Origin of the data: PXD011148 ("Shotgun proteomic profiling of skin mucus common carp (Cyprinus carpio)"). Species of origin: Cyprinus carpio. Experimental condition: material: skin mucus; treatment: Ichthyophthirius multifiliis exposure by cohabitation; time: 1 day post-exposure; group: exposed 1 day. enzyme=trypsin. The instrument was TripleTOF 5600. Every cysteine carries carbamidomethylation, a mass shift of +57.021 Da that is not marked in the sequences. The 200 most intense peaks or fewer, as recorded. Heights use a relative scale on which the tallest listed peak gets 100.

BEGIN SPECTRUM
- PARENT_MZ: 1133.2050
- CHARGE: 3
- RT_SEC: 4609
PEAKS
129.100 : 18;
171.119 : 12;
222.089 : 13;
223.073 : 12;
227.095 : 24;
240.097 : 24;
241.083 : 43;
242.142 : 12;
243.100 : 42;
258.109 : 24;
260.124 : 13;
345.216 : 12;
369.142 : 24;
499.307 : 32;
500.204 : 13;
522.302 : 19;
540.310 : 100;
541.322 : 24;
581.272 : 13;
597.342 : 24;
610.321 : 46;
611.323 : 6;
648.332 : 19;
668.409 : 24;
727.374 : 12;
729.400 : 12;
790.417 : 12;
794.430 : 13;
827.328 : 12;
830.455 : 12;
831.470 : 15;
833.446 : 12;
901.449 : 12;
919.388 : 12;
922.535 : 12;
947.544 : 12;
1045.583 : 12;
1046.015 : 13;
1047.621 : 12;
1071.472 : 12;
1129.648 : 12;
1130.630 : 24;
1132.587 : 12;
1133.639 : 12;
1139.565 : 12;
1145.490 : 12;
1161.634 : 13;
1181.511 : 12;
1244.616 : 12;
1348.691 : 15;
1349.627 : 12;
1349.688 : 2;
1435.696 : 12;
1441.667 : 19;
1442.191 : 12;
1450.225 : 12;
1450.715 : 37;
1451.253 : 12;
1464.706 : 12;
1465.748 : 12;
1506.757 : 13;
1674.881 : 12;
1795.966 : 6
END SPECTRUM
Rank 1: [+42.0106]-AEQEPTPEQLAAIAAENEDSESVDYKPPAQK
Estimated probability: 90%
Modifications: acetylation on the N-terminus | Intensity explained: 23% | Bonds covered: 8 of 30 | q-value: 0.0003 | Protein's organism: Cyprinus carpio | Observed mass: 3396.593 Da | Residues the ladder does not order: A1-E2, Q3-E4, P5-A12, I13-D19, S20-S22, V23-D24, P27-K31
Assignments: 243.100 is b2; 500.204 is b4; 540.310 is y5; 668.409 is y6; 831.470 is y7; 1045.583 is y9; 1046.015 is y19^2+; 1244.616 is y11-NH3; 1348.691 is y12; 1349.688 is y12 M+1